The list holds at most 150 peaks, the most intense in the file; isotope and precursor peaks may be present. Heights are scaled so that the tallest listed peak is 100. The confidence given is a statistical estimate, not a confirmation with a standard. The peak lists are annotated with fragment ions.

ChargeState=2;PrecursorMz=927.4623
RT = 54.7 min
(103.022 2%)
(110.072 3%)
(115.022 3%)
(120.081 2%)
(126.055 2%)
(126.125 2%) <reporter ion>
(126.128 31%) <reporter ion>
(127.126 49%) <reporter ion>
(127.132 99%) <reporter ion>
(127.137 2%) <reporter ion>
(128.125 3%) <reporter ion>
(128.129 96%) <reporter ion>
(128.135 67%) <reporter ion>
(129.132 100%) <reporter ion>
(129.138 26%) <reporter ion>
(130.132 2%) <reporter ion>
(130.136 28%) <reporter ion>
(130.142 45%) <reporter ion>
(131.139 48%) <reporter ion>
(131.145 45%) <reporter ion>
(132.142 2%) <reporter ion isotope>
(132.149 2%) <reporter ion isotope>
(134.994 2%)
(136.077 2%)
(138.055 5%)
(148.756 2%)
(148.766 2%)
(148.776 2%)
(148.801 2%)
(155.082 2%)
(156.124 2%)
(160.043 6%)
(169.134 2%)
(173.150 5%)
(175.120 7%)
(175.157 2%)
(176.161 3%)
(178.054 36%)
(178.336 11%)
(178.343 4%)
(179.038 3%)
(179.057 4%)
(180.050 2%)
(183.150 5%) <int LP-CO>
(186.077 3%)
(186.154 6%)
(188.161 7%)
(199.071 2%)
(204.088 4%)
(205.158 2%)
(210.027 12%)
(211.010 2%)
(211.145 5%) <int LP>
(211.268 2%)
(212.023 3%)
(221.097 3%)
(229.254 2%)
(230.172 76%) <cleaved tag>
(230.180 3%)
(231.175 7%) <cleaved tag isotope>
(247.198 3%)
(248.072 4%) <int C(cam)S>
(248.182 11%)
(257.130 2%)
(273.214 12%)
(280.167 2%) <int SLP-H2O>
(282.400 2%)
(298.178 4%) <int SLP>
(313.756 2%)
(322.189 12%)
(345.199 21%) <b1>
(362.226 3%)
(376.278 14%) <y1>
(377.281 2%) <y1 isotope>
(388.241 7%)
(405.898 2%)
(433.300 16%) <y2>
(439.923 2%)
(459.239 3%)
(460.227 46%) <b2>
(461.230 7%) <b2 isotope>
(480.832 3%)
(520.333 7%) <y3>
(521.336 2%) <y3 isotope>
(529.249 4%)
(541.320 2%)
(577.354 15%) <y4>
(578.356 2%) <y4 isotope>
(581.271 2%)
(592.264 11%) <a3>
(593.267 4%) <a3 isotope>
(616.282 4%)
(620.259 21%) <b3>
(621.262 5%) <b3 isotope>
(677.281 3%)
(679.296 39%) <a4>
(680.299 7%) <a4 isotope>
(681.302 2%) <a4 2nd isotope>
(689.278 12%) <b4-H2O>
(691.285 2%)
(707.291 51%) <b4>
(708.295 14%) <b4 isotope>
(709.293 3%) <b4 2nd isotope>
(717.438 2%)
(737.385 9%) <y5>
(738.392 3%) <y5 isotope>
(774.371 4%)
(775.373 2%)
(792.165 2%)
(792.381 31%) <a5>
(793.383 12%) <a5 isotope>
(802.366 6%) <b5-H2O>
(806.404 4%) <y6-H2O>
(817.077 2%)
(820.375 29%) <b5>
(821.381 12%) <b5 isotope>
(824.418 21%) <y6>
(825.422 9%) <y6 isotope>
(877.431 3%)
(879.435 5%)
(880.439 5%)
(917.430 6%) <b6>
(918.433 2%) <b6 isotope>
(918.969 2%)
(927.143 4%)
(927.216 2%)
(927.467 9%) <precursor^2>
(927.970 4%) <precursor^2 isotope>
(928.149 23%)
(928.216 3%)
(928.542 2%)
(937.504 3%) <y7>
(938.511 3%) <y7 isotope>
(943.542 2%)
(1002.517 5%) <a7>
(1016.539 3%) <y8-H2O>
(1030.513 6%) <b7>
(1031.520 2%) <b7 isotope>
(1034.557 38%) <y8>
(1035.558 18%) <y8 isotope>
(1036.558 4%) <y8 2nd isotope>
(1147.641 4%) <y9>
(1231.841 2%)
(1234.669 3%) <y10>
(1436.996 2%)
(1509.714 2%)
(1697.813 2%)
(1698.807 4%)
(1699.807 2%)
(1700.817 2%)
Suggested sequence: (tmt)-DDC(cam)SLPLSC(cam)GSGK(tmt)
Estimated probability: 99%
Mods: a TMT 6/10/11-plex tag on the N-terminus, carbamidomethylation on C3, carbamidomethylation on C9 and a TMT 6/10/11-plex tag on K13
Molecular formula: C70[13C]8H130N18[15N]2O27S2
Precursor error: +1.9 ppm
Source protein: Chordin (CHRD, Q9H2X0)
Location: 912-924
Species: Homo sapiens
Neutral mass: 1852.910 Da
Order taken from the database: none

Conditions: The study covers Homo sapiens and Rattus norvegicus. Protease used: trypsin. Acquisition details: instrument Orbitrap Fusion Lumos, fragmentation HCD.